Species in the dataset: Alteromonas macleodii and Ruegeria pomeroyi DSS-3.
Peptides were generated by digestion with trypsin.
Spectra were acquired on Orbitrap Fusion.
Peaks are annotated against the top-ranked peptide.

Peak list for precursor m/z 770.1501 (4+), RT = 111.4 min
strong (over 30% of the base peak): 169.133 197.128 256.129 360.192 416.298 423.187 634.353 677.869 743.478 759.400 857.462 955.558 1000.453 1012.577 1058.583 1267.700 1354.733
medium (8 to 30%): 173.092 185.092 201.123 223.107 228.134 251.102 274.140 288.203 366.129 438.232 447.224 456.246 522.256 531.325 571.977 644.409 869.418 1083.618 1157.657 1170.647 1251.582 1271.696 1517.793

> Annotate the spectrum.
416.298 = y3 +IRK | 531.325 = y4 +D | 644.409 = y5 +I | 743.478 = y6 +V | 955.558 = y8 +PD | 1012.577 = y9 +G | 1083.618 = y10 +A | 1170.647 = y11 +S | 1267.700 = y12 +P | 634.353 = y12^2 | 1354.733 = y13 +S | 677.869 = y13^2 | 1517.793 = y14 +Y | 759.400 = y14^2 | 857.462 = y16^2 +PV | 571.977 = y16^3 | 173.092 = b2 +TA | 274.140 = b3 +T | 1251.582 = b12 | 256.129 = b3-H2O | 456.246 = b5-H2O | 169.133 = internal PV-CO | 185.092 = internal SP | 197.128 = internal PV | 201.123 = internal LS | 223.107 = internal SY-CO | 228.134 = internal LN | 251.102 = internal SY | 360.192 = internal PVY | 366.129 = internal SYD | 447.224 = internal PVYS

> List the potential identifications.
TATLSLNGQSYDLPVYSPSAGPDVIDIRK - confident

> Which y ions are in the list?
y3, y4, y5, y6, y8, y9, y10, y11, y12, y13, y14 and y16.

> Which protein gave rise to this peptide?
Citrate synthase (gltA, Q5LRH1, Ruegeria pomeroyi), residues 7 to 35.

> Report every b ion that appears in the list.
b2, b3 and b12.

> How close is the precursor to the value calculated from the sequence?
m/z calculated: 770.1502. Resulting error: -0.1 ppm.